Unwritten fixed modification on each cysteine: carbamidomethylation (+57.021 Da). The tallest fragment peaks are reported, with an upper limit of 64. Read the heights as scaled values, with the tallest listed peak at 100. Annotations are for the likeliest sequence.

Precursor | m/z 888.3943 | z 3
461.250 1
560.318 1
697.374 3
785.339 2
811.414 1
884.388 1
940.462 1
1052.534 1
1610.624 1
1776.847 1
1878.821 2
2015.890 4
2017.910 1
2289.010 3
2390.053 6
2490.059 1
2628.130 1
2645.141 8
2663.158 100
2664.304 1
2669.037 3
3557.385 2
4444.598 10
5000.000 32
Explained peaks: precursor = 2663.16, y19 = 2390.05, y16 = 2015.89, y6 = 697.37, y18 = 2289.01, b6 = 785.34, y15 = 1878.82, y5 = 560.32, y7 = 811.41, y8 = 940.46, b12 = 1610.62, y4 = 461.25
Call: CLTCLHTFCEQCIENHVSAQR, strong, 90%
Molecular formula: C108H171N35O36S4
Monoisotopic mass: 2662.1509 Da
Intensity explained: 66%
Backbone bonds with an ion: 10 of 20
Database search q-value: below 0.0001
Stretches of unproven order: C1-L2, C4-L5, T7-C12, S18-R21

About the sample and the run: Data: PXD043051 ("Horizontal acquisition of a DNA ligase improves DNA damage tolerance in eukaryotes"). Sample species: Adineta vaga. Protease: trypsin. Spectrometer: timsTOF Pro.